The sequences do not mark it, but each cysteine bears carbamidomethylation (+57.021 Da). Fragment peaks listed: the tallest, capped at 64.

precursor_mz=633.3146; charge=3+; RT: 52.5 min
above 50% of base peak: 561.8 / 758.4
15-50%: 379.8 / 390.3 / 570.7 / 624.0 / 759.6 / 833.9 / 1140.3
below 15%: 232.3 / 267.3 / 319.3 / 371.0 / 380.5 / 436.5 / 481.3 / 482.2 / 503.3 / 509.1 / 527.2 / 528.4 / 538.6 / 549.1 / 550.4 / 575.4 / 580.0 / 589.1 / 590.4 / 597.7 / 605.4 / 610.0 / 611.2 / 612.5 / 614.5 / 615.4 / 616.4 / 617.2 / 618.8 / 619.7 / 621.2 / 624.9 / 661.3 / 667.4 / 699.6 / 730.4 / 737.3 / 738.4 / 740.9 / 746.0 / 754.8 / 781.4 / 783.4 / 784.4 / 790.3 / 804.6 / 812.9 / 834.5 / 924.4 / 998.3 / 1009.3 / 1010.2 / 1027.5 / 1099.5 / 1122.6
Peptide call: TYDGW[Dioxidation]SLATIPASIASGR - toss-up, 55%
What each peak is: 319.3 (y3), 390.3 (y4), 503.3 (y5), 590.4 (y6), 661.3 (y7), 758.4 (y8), 379.8 (y8^2+), 436.5 (y9^2+), 1027.5 (b9), 570.7 (b10^2+), 790.3 (b15^2+), 833.9 (b16^2+), 561.8 (b10-H2O^2+), 746.0 (b14-H2O^2+), 759.6 (y8 M+1)

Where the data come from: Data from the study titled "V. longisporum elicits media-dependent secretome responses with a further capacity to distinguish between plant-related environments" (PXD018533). organism=Verticillium longisporum. The sample: strain: Vl43; material: culture supernatant (exoproteome); medium: simulated xylem medium; time: 4 days in test medium after 4 days pre-culture. Digestion: trypsin. For these measurements the instrument was LTQ Orbitrap Velos and fragmentation was done by CID. Fragment masses are of low resolution, good to about 0.5 m/z.